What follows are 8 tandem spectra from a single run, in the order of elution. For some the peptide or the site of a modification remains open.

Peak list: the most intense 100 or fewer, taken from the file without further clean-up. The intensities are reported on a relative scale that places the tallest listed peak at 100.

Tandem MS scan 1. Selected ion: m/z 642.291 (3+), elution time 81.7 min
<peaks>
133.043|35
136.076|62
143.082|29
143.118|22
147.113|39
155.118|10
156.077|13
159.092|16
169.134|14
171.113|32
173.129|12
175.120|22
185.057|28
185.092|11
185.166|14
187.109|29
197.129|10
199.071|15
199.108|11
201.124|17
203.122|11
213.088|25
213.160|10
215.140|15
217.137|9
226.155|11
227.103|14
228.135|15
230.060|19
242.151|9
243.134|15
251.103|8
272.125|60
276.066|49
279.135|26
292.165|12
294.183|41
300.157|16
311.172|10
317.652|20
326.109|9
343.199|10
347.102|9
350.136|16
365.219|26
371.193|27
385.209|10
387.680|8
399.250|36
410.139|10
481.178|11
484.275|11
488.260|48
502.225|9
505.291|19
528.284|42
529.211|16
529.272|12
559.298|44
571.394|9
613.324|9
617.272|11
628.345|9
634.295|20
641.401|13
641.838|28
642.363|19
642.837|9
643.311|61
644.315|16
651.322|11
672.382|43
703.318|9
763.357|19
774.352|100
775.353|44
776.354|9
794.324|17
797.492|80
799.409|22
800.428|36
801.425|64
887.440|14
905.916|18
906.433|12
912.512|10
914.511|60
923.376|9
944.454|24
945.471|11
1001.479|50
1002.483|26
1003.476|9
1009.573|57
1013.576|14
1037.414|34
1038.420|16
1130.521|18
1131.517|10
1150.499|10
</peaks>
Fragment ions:
147.113,y1
294.183,y2
365.219,y3
528.284,y4
774.352,y6
387.680,y6^2
887.440,y7
944.454,y8
1001.479,y9
1130.521,y10
292.165,b2
634.295,b6
317.652,b6^2
794.324,b7
923.376,b8
1037.414,b10
1150.499,b11
617.272,b6-NH3
228.135,internal GGL
347.102,internal GC[Carbamidomethyl]E
350.136,internal DYA
410.139,internal MDY
481.178,internal MDYA
133.043,Imm-C(cam)
136.076,Imm-Y
775.353,y6+i
776.354,y6+2i
1002.483,y9+i
1038.420,b10+i
1131.517,y10+i
Matches:
1. KYGNNGC[Carbamidomethyl]EGGLMDYAFK via the M+1 peak | 99%

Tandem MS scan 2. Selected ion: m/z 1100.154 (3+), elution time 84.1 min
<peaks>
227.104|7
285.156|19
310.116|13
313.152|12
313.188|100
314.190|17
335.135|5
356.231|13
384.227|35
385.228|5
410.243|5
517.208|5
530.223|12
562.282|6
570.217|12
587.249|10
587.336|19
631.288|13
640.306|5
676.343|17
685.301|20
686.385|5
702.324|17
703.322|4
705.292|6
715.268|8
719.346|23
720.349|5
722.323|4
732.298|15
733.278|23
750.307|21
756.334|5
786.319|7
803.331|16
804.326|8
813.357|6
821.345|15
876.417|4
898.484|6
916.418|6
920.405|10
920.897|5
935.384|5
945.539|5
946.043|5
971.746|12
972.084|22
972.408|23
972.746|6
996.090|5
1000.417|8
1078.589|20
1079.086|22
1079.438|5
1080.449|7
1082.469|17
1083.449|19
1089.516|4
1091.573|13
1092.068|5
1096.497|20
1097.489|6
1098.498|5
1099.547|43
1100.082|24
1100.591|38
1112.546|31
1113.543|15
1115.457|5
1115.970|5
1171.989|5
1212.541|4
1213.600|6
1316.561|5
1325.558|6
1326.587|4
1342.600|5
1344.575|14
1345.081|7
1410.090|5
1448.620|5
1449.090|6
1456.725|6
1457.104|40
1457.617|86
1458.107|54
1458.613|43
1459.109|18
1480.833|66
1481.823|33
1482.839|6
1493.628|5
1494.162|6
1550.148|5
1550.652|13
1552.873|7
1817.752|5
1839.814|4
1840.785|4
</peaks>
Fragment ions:
587.336,y5
876.417,y7
1096.497,y9
1325.558,y11
1839.814,y15
920.405,y15^2
1000.417,y16^2
1079.438,y18^2
1457.104,y25^2
313.188,b3
384.227,b4
1448.620,y25-NH3^2
356.231,a4
285.156,internal VNA
685.301,internal PEGC[Carbamidomethyl]QL
314.190,b3+i
385.228,b4+i
1457.617,y25^2+i
1458.107,y25^2+2i
1458.613,y25^2+3i
Matches:
1. VVNAPEGC[Carbamidomethyl]QLASAC[Carbamidomethyl]PEC[Carbamidomethyl]KNDGYC[Carbamidomethyl]EPLMAR via the M+2 peak | 75%
2. VVNAPEGC[Carbamidomethyl]Q[Deamidated]LASAC[Carbamidomethyl]PEC[Carbamidomethyl]KNDGYC[Carbamidomethyl]EPLMAR via the M+1 peak | 15%
The extra dalton could be deamidation or an isotope peak.

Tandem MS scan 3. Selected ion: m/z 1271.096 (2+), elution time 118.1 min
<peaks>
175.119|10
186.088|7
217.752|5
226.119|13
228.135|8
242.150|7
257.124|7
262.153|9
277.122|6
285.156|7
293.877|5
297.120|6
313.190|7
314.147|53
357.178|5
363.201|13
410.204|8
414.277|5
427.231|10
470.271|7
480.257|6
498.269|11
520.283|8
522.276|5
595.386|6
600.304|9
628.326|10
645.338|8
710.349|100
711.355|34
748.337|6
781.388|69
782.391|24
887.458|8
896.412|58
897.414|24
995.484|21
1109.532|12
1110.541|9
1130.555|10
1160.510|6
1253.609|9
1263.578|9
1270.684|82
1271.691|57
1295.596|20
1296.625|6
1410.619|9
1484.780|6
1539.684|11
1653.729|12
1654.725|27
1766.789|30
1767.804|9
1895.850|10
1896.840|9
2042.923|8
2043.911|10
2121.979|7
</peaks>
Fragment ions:
175.119,y1
262.153,y2
363.201,y3
710.349,y6
781.388,y7
896.412,y8
995.484,y9
1109.532,y10
1295.596,y11
1410.619,y12
1539.684,y13
1653.729,y14
1766.789,y15
1895.850,y16
2042.923,y17
186.088,b2
314.147,b3
427.231,b4
498.269,b5
645.338,b6
887.458,b8
1130.555,b10
297.120,b3-NH3
410.204,b4-NH3
480.257,b5-H2O
470.271,a5
228.135,internal LN
242.150,internal QL
257.124,internal QQ
277.122,internal FE
313.190,internal QLA
357.178,internal ELN
711.355,y6+i
782.391,y7+i
897.414,y8+i
1110.541,y10+i
1654.725,y14+i
1767.804,y15+i
1896.840,y16+i
2043.911,y17+i
Matches:
1. GQQLAFELNEDWNVDAPSYTSR via the M+1 peak | 99%

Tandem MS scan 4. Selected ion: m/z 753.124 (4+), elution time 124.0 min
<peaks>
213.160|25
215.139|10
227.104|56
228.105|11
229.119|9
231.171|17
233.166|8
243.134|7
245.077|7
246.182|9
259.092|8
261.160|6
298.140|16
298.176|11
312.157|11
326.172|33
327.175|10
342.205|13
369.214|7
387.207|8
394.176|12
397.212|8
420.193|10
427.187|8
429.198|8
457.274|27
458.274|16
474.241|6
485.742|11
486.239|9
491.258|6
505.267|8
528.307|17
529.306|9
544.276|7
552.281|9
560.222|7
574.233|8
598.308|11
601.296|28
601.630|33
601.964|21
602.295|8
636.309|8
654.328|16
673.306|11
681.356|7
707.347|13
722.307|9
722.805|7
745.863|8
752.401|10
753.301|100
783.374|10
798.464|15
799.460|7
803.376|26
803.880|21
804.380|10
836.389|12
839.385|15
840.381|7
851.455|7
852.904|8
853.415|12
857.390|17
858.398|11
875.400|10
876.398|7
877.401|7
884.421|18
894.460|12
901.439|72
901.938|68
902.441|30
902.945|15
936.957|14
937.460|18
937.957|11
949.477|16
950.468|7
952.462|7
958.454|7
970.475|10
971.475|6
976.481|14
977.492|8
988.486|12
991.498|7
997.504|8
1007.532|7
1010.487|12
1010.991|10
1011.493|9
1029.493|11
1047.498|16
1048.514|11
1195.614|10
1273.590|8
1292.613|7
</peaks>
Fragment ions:
246.182,y2
894.460,y7
1007.532,y8
745.863,y13^2
803.376,y14^2
852.904,y15^2
901.439,y16^2
601.296,y16^3
936.957,y17^2
1010.487,y18^2
574.233,b5
673.306,b6
875.400,b8
988.486,b9
636.309,y11-NH3^2
298.140,b3-H2O
427.187,b4-H2O
857.390,b8-H2O
970.475,b9-H2O
312.157,internal PVD
342.205,internal ELV
601.630,y16^3+i
601.964,y16^3+2i
602.295,y16^3+3i
803.880,y14^2+i
804.380,y14^2+2i
858.398,b8-H2O+i
876.398,b8+i
877.401,b8+2i
901.938,y16^2+i
902.441,y16^2+2i
902.945,y16^2+3i
937.460,y17^2+i
937.957,y17^2+2i
971.475,b9-H2O+i
1010.991,y18^2+i
1011.493,y18^2+2i
Matches:
1. LSDEEVTTLFAPVDDSSGHINYEELVK via the M+2 peak | 99%

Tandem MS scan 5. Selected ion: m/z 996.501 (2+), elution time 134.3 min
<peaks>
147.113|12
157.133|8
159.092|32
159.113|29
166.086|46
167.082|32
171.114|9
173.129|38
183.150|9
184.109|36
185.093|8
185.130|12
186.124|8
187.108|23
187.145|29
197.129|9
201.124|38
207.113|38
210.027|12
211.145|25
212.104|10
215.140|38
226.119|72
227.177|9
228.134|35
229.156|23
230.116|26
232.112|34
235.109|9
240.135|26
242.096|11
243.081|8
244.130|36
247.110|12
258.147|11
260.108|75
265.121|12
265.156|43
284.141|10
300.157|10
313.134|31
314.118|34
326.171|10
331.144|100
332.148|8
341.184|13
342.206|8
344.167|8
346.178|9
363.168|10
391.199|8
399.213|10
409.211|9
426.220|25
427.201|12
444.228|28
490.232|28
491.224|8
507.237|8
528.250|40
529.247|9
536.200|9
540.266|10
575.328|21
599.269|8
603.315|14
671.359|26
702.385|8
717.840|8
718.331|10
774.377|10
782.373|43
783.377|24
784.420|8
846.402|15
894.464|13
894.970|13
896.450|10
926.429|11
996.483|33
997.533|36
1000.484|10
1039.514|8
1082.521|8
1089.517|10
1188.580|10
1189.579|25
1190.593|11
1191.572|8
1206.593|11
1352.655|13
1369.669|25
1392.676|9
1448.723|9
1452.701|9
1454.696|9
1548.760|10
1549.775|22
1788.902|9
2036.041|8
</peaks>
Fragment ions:
166.086,y1
265.156,y2
409.211,y4
1548.760,y14
260.108,b2
331.144,b3
444.228,b4
1206.593,b11
1369.669,b12
391.199,y4-H2O
242.096,b2-H2O
243.081,b2-NH3
313.134,b3-H2O
314.118,b3-NH3
426.220,b4-H2O
427.201,b4-NH3
528.250,b5-NH3
1089.517,b10-H2O
1188.580,b11-H2O
1452.701,b13-H2O
232.112,a2
226.119,internal GSV-H2O
240.135,internal IGS-H2O
244.130,internal GSV
258.147,internal IGS
332.148,b3+i
Matches:
1. QMALTGDFDKVYTIGSVF | 99%

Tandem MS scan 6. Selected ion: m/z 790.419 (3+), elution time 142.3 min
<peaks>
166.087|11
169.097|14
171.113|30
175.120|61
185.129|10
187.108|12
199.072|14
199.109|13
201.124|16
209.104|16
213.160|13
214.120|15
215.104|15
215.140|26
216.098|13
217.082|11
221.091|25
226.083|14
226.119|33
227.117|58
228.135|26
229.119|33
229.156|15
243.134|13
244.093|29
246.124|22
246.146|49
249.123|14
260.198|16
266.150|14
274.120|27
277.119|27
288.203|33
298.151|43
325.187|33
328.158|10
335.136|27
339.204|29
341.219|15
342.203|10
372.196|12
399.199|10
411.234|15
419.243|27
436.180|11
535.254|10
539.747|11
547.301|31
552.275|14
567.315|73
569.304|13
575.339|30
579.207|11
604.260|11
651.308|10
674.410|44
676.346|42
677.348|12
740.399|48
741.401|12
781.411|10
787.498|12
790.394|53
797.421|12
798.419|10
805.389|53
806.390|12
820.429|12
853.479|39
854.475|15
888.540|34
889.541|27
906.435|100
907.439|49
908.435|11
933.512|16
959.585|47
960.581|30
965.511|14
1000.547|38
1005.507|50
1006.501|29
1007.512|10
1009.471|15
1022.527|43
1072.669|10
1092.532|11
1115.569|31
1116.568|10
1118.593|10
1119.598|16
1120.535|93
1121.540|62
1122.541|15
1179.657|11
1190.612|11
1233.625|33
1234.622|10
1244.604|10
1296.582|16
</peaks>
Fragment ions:
260.198,y2
575.339,y5
674.410,y6
787.498,y7
888.540,y8
959.585,y9
1072.669,y10
651.308,b6
1009.471,b10
1296.582,b13
539.747,b11-H2O^2
604.260,b12-H2O^2
217.082,a2
889.541,y8+i
960.581,y9+i
Matches:
1. EDHGVLETGASEALATIVSIDLK via the M+1 peak | 90%

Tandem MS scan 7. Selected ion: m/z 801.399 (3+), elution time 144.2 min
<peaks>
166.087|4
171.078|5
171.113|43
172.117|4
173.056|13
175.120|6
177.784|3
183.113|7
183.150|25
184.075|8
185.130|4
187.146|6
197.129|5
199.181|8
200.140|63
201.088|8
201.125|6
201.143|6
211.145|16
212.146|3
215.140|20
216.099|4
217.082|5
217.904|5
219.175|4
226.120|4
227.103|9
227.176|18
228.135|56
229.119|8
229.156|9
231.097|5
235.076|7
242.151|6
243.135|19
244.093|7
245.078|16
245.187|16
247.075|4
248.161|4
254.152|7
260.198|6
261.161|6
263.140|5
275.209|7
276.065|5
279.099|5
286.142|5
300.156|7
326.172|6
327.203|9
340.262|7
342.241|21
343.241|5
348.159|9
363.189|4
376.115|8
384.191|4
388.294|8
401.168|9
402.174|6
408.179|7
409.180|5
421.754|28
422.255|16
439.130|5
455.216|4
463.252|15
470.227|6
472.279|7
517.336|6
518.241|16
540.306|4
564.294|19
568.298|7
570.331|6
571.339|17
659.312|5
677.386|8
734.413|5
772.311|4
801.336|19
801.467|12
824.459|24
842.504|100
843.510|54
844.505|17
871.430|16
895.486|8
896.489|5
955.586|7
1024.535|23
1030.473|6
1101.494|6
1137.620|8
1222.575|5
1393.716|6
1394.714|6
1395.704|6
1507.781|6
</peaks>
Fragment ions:
275.209,y2
388.294,y3
517.336,y4
842.504,y7
421.754,y7^2
955.586,y8
1393.716,y11
171.113,b2
300.156,b3
659.312,b6
326.172,internal PEV
348.159,internal LSM[Oxidation]
439.130,internal C[Carbamidomethyl]DY
455.216,internal PEVE
568.298,internal PEVEI
172.117,b2+i
422.255,y7^2+i
843.510,y7+i
1394.714,y11+i
Matches:
1. GIEDMLSM[Oxidation]IC[Carbamidomethyl]DYIPEVEIKK via the M+3 peak | 75%
2. GIEDM[Oxidation]LSMIC[Carbamidomethyl]DYIPEVEIKK via the M+3 peak | 10%
The doubt is over which residue is modified.

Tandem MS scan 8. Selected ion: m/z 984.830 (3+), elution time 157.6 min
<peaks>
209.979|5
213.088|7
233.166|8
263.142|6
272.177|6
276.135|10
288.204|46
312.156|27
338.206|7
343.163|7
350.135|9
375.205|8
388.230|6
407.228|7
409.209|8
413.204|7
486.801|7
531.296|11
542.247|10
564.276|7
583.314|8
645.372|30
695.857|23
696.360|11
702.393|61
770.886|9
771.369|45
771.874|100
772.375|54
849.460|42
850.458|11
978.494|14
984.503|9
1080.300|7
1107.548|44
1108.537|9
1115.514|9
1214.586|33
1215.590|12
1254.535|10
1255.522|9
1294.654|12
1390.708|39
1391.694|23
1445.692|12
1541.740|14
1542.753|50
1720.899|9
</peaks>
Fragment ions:
388.230,y3
645.372,y6
702.393,y7
849.460,y8
978.494,y9
1107.548,y10
1390.708,y13
695.857,y13^2
350.135,b3
1115.514,b9
1214.586,b10
343.163,internal DNL
413.204,internal PSVE
542.247,internal PSVEE
696.360,y13^2+i
850.458,y8+i
1215.590,b10+i
Matches:
1. YGEFLYDNLVIFSPSVEEFGGSLNVR via the M+1 peak | 90%

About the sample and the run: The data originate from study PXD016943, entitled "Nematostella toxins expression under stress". Biological source: Nematostella vectensis. Conditions of this sample: material: whole polyps (3 females pooled); strain: North Carolina population; treatment: control (20 °C, normal conditions). Digestion enzyme: trypsin. The instrument in this experiment was Q Exactive; ions were fragmented by HCD.